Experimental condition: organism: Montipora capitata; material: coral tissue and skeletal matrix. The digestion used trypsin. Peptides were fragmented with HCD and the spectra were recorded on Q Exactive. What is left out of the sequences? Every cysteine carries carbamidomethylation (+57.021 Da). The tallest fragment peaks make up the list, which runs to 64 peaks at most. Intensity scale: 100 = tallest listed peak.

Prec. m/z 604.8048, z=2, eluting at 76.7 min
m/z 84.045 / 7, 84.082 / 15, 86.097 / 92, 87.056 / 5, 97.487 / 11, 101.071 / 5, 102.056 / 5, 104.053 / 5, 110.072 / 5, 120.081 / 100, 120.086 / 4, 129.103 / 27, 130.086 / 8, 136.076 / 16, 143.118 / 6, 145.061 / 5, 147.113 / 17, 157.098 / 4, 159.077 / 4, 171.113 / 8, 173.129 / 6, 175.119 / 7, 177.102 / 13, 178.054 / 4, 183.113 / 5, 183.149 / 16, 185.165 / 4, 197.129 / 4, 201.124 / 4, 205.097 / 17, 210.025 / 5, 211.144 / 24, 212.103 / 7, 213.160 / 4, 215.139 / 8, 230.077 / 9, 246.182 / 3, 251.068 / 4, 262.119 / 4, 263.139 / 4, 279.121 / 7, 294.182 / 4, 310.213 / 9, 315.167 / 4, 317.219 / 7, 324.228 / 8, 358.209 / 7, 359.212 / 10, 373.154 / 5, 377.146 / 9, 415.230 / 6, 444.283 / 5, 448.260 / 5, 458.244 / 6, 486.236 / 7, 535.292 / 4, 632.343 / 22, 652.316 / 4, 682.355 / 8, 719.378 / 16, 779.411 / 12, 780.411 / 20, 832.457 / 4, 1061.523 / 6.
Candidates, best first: {"FGGDLSPSMGLK": 0.99}
Modifications: none; Chemical formula: C53H85N13O17S; Monoisotopic mass: 1207.5907 Da; Backbone bonds with an ion: 10 of 11; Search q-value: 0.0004; Residues whose order the peaks leave open: G10-L11
Assigned peaks: 147.113 = y(1), 317.219 = y(3), 448.260 = y(4), 535.292 = y(5), 632.343 = y(6), 719.378 = y(7), 832.457 = y(8), 1061.523 = y(11), 205.097 = b(2), 262.119 = b(3), 377.146 = b(4), 129.103 = y(1)-H2O, 130.086 = y(1)-NH3, 177.102 = a(2), 143.118 = int(GL-CO), 171.113 = int(GL), 173.129 = int(LS-CO), 183.113 = int(LS-H2O), 201.124 = int(LS), 230.077 = int(GGD), 373.154 = int(PSMG), 486.236 = int(PSMGL), 84.082 = K-NH3 immonium, 86.097 = L/I immonium, 104.053 = M immonium, 120.081 = F immonium